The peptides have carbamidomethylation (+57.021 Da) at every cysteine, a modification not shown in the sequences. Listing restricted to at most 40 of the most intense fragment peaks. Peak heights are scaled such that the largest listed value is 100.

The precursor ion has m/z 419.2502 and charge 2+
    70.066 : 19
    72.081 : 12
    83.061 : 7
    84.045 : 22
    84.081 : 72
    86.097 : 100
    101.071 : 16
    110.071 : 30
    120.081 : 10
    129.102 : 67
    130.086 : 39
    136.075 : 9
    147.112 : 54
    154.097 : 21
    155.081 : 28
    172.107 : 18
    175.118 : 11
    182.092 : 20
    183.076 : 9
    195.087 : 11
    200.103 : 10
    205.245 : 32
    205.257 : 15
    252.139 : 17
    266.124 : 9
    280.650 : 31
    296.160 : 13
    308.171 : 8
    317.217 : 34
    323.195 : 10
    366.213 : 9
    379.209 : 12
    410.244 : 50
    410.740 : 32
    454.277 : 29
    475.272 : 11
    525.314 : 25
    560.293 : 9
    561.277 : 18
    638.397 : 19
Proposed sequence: QALAHGLK 99%
Molecular formula: C37H64N12O10; Bonds covered: 5 of 7; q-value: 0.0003; Source protein: Aconitate hydratase, mitochondrial (Aco2, Q99KI0); Residues: 402-409; Organism: Mus musculus; Measured neutral mass: 836.486 Da; Order taken from the database: Q1-A2, G6-L7
Marked peaks: 147.11: y1; 317.22: y3; 454.28: y4; 525.31: y5; 638.40: y6; 200.10: b2; 129.10: y1-H2O; 130.09: y1-NH3; 182.09: b2-H2O; 183.08: b2-NH3; 296.16: b3-NH3; 366.21: b4-H2O; 252.14: b5-H2O++; 560.29: b6-H2O; 561.28: b6-NH3; 280.65: b6-H2O++; 101.07: a1; 172.11: a2; 410.24: p-H2O++; 410.74: p-NH3++; 195.09: internal HG; 266.12: internal AHG; 308.17: internal HGL; 379.21: internal LAHG; 84.05: Imm-Q-NH3; 84.08: Imm-K-NH3; 86.10: Imm-L/I; 110.07: Imm-H

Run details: The material is from Mus musculus. Experimental condition: treatment: IgG control pull-down. Protein digestion was performed with trypsin. Instrument: Q Exactive; fragmentation: HCD.